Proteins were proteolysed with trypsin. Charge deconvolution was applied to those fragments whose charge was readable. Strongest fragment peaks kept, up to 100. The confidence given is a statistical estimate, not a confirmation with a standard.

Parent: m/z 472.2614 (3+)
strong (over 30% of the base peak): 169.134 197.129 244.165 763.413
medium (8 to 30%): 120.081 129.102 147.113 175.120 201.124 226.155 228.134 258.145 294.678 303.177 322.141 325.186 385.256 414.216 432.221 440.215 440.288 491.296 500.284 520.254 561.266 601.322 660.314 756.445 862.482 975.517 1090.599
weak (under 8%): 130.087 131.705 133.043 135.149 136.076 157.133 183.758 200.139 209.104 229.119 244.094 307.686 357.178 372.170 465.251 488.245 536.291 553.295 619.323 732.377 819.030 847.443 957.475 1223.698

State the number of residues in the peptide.
13 residues.

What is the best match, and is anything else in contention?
{"PVQDLVDAHPVPK": "99%"}

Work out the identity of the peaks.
{"147.113": "y1", "244.165": "y2", "440.288": "y4", "763.413": "y7", "862.482": "y8", "1090.599": "y10", "197.129": "b2", "325.186": "b3", "440.215": "b4", "553.295": "b5", "488.245": "b9++", "129.102": "y1-H2O", "130.087": "y1-NH3", "226.155": "y2-H2O", "601.322": "y11-NH3++", "957.475": "b9-H2O", "169.134": "a2", "200.139": "internal VQ-CO", "201.124": "internal DL-CO", "209.104": "internal AH", "228.134": "internal VQ", "229.119": "internal DL", "244.094": "internal QD", "357.178": "internal QDL"}